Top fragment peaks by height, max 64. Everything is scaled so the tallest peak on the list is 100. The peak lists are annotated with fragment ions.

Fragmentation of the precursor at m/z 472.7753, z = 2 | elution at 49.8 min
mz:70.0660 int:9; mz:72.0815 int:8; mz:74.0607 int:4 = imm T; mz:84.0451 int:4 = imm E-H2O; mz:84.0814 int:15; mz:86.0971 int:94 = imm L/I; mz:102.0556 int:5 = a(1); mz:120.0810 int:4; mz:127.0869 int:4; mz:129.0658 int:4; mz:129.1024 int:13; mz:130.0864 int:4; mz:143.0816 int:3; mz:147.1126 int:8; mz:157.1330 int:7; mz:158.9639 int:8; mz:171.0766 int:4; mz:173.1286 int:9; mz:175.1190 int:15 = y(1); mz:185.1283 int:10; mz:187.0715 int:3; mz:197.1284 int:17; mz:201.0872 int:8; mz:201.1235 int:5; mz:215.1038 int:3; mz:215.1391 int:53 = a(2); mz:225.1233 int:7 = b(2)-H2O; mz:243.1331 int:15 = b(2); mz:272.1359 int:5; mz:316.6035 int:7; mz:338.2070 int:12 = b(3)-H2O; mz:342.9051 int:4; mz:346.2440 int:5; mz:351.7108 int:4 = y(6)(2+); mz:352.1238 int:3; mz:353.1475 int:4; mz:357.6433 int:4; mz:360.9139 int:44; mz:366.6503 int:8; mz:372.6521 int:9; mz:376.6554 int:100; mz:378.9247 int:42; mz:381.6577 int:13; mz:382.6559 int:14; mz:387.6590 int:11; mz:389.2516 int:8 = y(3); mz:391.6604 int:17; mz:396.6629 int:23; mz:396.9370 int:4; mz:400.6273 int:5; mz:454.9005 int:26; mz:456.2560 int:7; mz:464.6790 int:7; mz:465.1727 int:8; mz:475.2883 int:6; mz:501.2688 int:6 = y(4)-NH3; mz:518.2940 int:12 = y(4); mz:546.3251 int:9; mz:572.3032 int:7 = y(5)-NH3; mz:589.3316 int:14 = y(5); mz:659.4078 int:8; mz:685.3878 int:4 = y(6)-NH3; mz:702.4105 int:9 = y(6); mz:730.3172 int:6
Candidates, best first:
#1 EILAETIR	confident
Molecular formula: C41H73N11O14; Precursor neutral mass: 943.536 Da

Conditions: The digest was prepared with trypsin. Instrument: Q Exactive; fragmentation: HCD.